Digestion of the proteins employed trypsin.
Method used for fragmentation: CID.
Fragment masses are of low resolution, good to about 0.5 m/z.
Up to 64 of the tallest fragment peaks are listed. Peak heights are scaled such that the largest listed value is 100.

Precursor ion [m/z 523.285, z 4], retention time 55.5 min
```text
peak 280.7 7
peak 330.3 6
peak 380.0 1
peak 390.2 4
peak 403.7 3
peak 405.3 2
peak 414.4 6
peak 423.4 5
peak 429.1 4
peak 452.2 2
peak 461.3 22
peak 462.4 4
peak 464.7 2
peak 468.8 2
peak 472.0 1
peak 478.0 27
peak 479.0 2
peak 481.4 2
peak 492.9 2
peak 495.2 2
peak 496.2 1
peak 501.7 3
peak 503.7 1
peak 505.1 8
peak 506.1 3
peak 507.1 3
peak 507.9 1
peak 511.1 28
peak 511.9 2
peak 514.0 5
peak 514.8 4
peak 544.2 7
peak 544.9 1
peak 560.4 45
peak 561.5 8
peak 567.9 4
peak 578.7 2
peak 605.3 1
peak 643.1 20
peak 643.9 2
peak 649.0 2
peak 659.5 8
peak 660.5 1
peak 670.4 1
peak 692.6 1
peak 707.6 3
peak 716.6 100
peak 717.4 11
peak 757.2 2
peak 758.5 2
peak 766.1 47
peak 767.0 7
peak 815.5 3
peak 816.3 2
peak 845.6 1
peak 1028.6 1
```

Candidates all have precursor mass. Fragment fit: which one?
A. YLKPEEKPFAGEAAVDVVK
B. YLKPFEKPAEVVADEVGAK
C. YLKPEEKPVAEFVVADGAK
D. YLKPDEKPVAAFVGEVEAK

Candidate C. Totals of matched b and y ions: 9 for A, 8 for B, 22 for C and 8 for D.

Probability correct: 99%
Peaks accounted for:
y6++ 280.7
y7++ 330.3
y4 390.2
y8++ 403.7
b3 405.3
y5 461.3
y5 M+1 462.4
b12+++ 478.0
b13-H2O+++ 505.1
b13+++ 511.1
y6 560.4
y6 M+1 561.5
y7 659.5
y7 M+1 660.5
b12++ 716.6
b13++ 766.1
b14++ 815.5